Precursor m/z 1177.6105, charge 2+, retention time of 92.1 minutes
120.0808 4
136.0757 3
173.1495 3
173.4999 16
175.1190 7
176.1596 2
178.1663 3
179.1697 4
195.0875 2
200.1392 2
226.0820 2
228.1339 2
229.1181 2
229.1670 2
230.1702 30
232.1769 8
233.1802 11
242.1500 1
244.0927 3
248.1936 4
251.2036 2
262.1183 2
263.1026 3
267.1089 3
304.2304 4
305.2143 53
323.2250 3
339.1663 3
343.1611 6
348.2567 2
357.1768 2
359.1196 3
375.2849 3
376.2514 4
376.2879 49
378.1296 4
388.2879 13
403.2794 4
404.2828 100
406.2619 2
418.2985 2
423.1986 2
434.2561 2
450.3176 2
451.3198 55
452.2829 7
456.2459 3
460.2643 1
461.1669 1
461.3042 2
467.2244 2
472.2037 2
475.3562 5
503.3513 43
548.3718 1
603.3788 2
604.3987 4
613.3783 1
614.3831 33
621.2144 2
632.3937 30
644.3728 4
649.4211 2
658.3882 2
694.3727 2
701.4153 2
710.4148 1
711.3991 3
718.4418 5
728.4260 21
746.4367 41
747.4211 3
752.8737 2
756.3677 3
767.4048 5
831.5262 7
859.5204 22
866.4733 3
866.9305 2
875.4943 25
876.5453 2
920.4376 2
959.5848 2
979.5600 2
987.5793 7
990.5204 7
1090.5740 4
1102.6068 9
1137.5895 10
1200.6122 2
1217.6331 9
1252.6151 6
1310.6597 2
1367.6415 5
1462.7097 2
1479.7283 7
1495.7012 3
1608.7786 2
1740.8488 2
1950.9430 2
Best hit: [TMTpro]-VVENLQDDFDFNYK[TMTpro], 0.99
Modifications: a TMTpro tag on the N-terminus and a TMTpro tag on K14; Molecular formula: C95[13C]14H162N20[15N]4O33; Bond coverage: 13 of 13; Taxon: Rattus norvegicus; Measured neutral mass: 2353.206 Da
Peak assignments:
y1	451.3198
y2	614.3831
y3	728.4260
y4	875.4943
y5	990.5204
y6	1137.5895
y7	1252.6151
y8	1367.6415
y9	1495.7012
y10	1608.7786
y13	1950.9430
b1	404.2828
b2	503.3513
b3	632.3937
b4	746.4367
b5	859.5204
b6	987.5793
b7	1102.6068
b8	1217.6331
b10	1479.7283
b12	1740.8488
y3-H2O	710.4148
y3-NH3	711.3991
b8-NH3	1200.6122
b10-NH3	1462.7097
a1	376.2879
a2	475.3562
a3	604.3987
a4	718.4418
a5	831.5262
a6	959.5848
int(NL-CO)	200.1392
int(EN-H2O)	226.0820
int(NL)	228.1339
int(VE)	229.1181
int(LQ)	242.1500
int(EN)	244.0927
int(FN)	262.1183
int(DF)	263.1026
int(ENL-H2O)	339.1663
int(VEN)	343.1611
int(ENL)	357.1768
int(QDD)	359.1196
int(DDF)	378.1296
int(VENL)	456.2459
int(LQDD)	472.2037
imm F	120.0808
imm Y	136.0757
whole tag	305.2143

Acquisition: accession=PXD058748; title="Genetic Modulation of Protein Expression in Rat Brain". Sample source (organism): Rattus norvegicus. Sample details: material: whole brain. enzyme=trypsin. Instrument and fragmentation method: Orbitrap Fusion, HCD.